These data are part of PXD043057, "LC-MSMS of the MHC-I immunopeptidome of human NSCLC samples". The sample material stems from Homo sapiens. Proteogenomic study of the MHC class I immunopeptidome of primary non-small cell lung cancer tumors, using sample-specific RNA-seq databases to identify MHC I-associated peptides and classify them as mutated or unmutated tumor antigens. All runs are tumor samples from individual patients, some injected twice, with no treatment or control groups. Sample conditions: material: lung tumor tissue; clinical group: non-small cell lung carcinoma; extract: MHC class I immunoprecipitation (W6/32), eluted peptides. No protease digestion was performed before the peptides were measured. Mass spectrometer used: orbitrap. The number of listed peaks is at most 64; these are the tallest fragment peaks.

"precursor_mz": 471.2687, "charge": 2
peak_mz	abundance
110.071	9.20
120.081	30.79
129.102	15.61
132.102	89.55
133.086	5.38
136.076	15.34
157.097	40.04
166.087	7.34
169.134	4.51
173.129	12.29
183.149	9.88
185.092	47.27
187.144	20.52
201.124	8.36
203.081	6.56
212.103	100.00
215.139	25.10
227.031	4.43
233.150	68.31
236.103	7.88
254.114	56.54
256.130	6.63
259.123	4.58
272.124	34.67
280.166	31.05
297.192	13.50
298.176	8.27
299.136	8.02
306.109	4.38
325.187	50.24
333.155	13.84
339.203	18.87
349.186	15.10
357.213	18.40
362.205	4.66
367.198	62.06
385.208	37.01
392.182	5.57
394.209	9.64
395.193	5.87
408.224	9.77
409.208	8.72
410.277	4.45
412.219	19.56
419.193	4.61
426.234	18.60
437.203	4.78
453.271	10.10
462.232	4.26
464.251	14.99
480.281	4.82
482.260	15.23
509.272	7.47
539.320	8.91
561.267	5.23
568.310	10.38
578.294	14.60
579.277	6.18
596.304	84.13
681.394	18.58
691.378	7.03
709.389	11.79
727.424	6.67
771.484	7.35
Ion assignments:
y1 +L 132.102
y2 +T 233.150
b2 +SP 185.092
b3 +S 272.124
b4 +L 385.208
b5 +P 482.260
b6 +N 596.304
b7 +I 709.389
y2-H2O 215.139
y5-H2O 539.320
b3-H2O 254.114
b4-H2O 367.198
b5-H2O 464.251
b6-H2O 578.294
b6-NH3 579.277
b7-H2O 691.378
a2 157.097
a4 357.213
a6 568.310
a7 681.394
int(SL-CO) 173.129
int(SL) 201.124
int(PN) 212.103
int(PSL-H2O) 280.166
int(PSL) 298.176
int(LPN) 325.187
int(SLPN) 412.219
int(PNIT) 426.234
int(PSLPN) 509.272
Plausible peptides:
1. SPSLPNITL (confident, 99%)
Elemental formula: C42H72N10O14
Precursor mass error: -0.1 ppm
Intensity explained: 74%
Bond coverage: 7 of 8
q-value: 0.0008
Residues the ladder does not order: S1-P2